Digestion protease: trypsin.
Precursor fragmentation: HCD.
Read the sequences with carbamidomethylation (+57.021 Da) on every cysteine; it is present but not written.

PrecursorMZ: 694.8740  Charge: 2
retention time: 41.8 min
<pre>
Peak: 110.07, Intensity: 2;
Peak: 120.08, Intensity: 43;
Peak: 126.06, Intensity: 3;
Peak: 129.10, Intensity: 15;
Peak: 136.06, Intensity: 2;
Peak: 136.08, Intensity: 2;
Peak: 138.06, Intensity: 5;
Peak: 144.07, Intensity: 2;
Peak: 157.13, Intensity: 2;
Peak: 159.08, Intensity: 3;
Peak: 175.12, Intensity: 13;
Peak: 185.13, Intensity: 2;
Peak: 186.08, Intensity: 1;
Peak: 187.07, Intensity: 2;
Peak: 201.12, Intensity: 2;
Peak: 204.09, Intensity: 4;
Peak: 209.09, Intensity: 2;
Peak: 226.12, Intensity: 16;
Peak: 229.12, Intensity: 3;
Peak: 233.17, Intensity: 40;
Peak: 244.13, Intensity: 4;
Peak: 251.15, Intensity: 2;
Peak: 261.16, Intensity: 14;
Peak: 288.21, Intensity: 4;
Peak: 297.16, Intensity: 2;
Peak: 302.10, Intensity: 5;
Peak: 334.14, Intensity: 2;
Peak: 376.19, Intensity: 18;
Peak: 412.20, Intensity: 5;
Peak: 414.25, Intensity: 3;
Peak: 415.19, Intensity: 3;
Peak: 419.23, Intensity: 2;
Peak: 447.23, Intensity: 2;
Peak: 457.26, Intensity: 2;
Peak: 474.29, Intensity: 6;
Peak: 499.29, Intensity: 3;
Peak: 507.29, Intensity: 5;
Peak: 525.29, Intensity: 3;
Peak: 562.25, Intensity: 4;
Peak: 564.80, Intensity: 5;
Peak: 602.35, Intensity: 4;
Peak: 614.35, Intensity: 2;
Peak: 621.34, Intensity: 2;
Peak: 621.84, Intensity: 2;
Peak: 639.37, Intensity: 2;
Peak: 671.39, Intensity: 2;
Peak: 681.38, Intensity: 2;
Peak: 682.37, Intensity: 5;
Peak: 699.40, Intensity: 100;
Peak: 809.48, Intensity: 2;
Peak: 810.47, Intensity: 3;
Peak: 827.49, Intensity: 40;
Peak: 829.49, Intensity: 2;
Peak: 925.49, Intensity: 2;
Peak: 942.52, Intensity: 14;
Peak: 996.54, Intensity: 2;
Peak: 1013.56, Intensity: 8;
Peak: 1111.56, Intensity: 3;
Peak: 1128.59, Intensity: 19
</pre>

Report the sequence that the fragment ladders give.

The precursor ion at m/z 694.8740 carries charge 2+, so its neutral mass is 1387.733 Da.

Here is the y series, read from the C-terminus and starting from water plus a proton (19.018):
y1 175.12: +156.10 = R
y2 288.21: +113.09 = L/I
y3 474.29: +186.08 = W
y4 602.35: +128.06 = Q
y5 699.40: +97.05 = P
y6 827.49: +128.09 = K
y7 942.52: +115.03 = D
y8 1013.56: +71.04 = A
y9 1128.59: +115.03 = D
Remainder from the last y ion to MH+: 260.15 = a mass that would fit F + L/I

The b-ion series, read from the N-terminus, with a start of 1.007 (one proton):
b2 261.16: +260.15 = a mass that would fit F + L/I
b3 376.19: +115.03 = D
b4 447.23: +71.04 = A
b5 562.25: +115.02 = D

So far the sequence reads <gap 260.15>DADKPQWLR, with masses in place of the unread parts. I and L are not distinguished.

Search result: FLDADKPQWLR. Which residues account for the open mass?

FL accounts for the 260.15 gap (calc. 260.152).
The whole peptide comes to 1387.725 Da, against 1387.733 measured.

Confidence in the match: 99%
Peak annotations:
175.12: y1
288.21: y2
474.29: y3
602.35: y4
699.40: y5
827.49: y6
414.25: y6²⁺
942.52: y7
1013.56: y8
507.29: y8²⁺
1128.59: y9
564.80: y9²⁺
621.34: y10²⁺
261.16: b2
376.19: b3
447.23: b4
562.25: b5
457.26: y3-NH3
682.37: y5-NH3
810.47: y6-NH3
925.49: y7-NH3
996.54: y8-NH3
1111.56: y9-NH3
233.17: a2
419.23: a4
159.08: int DA-CO
187.07: int DA
201.12: int LD-CO
226.12: int PQ
229.12: int LD
244.13: int DK
302.10: int DAD
412.20: int PQW
415.19: int LDAD
525.29: int PQWL
120.08: imm. F
621.84: y10²⁺ iso1